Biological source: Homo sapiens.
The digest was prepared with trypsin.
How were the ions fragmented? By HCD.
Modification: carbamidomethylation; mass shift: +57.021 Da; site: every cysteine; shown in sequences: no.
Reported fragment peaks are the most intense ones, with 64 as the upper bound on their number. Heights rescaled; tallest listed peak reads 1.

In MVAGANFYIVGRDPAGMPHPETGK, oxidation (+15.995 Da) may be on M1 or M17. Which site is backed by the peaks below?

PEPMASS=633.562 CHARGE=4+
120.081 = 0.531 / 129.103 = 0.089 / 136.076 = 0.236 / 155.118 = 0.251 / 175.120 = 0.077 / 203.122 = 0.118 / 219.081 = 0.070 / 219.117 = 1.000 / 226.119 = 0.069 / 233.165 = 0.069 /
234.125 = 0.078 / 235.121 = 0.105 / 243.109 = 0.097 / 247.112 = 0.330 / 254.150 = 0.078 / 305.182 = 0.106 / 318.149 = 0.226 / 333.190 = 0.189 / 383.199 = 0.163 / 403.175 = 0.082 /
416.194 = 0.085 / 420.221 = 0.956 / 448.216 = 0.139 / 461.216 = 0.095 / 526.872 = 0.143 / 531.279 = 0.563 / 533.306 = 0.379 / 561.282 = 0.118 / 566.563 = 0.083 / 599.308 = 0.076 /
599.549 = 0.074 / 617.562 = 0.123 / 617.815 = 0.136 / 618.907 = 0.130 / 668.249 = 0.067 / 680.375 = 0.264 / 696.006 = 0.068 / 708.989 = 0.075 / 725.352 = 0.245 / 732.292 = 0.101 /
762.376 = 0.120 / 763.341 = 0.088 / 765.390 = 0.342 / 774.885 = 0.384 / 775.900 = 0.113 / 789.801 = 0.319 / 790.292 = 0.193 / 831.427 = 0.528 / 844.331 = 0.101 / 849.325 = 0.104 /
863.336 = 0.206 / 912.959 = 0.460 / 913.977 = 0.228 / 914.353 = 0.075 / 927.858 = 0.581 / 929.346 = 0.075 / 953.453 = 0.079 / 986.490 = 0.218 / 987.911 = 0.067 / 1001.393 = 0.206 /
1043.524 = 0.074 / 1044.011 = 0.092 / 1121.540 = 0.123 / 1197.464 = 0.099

The residue carrying it is M1: M(+15.99)VAGANFYIVGRDPAGMPHPETGK. The assignment to M1 agrees with y15++ at 774.885, y16++ at 831.427 and y17++ at 912.959, while the assignment to M17 does not.

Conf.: confident
What each peak is:
120.081  Imm-F
129.103  y1-H2O+
136.076  Imm-Y
219.117  a2+
226.119  int(PAG)
235.121  int(PH)
243.109  int(GAN)
247.112  b2+
254.150  b3-CH4SO+
305.182  y3+
318.149  b3+
383.199  y7++
461.216  int(PHPE)
531.279  y5+
561.282  y11++
617.562  precursor-CH4SO++++
617.815  precursor-CH4SO++++ M+1
696.006  y19+++
725.352  y14++
762.376  y22+++
765.390  y7+
774.885  y15++
831.427  y16++
912.959  y17++
953.453  y9+
986.490  y18++
1043.524  y19++
1121.540  y11+